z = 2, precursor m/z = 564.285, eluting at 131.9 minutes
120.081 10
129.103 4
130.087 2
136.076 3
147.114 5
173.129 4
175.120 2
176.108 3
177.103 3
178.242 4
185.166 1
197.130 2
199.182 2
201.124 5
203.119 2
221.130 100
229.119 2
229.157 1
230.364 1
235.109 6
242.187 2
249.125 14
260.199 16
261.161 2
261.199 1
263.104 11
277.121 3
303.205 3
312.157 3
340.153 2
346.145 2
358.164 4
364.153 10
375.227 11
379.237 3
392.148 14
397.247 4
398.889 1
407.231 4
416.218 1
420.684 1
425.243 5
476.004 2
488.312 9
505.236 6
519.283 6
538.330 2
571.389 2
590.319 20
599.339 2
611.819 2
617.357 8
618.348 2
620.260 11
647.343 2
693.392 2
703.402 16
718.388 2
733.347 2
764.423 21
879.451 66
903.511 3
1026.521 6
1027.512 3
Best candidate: TFDFEIDLK
Assignment confidence: 99%
Other contenders: nothing close
PTMs: none; Theoretical neutral mass: 1126.5546 Da; Explained intensity: 72%; Bonds covered: 8 of 8; Observed mass: 1126.555 Da; Order not shown by the fragments: none
Annotation:
- y(1)+, 147.114
- y(2)+, 260.199
- y(3)+, 375.227
- y(4)+, 488.312
- y(5)+, 617.357
- y(6)+, 764.423
- y(7)+, 879.451
- y(8)+, 1026.521
- b(2)+, 249.125
- b(3)+, 364.153
- y(1)-H2O+, 129.103
- y(1)-NH3+, 130.087
- y(2)-H2O+, 242.187
- y(5)-H2O+, 599.339
- b(3)-H2O+, 346.145
- a(2)+, 221.130
- internal ID-CO, 201.124
- internal ID, 229.119
- internal FD-CO, 235.109
- internal FD, 263.104
- internal FE, 277.121
- internal EID-H2O, 340.153
- internal EID, 358.164
- internal DFE, 392.148
- internal DFEI, 505.236
- F immonium, 120.081

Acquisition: Organism: Caenorhabditis elegans. Conditions of this sample: material: whole body; genotype: wild type; treatment: Pseudomonas lurida MYb11; time: 12 h post L4 (young adult); medium: peptone-free medium plates. The proteins were cleaved with trypsin. Data were collected with HCD fragmentation on Orbitrap Fusion Lumos.